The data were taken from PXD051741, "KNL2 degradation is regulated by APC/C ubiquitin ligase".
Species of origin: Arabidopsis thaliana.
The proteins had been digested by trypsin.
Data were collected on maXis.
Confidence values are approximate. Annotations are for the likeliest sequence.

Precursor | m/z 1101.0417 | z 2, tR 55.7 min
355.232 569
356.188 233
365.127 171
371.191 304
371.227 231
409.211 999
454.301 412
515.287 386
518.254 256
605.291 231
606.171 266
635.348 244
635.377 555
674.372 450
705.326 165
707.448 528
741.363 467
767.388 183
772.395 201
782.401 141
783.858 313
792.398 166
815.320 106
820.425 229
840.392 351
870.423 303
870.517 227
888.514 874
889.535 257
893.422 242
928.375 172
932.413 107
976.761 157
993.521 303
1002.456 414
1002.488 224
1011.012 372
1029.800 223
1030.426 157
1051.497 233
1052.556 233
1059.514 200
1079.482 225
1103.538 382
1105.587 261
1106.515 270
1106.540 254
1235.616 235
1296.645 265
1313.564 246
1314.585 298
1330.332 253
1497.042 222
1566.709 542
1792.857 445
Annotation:
y3 +QVY: 409.211
y5 +LI: 635.377
y8 +PGV: 888.514
b3 +EQI: 371.191
b4 +F: 518.254
b5 +S: 605.291
b11: 1313.564
b14 +PGV: 1566.709
b16 +LI: 1792.857
int. LIQ: 355.232
int. VLIQ: 454.301
Assignment: EQIFSTYSDNQPGVLIQVY
Assignment confidence: probable, 85%
Also possible: none of these - unlikely, 15%
PTMs: none; Chemical formula: C100H149N23O33; Theoretical neutral mass: 2200.0688 Da; Precursor error: +0.0 ppm; Share of listed intensity explained: 32%; Cleavages seen: 6 of 18; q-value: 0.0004; Observed mass: 2200.069 Da; Residues whose order the peaks leave open: E1-I3, T6-Q11, P12-V14, Q17-Y19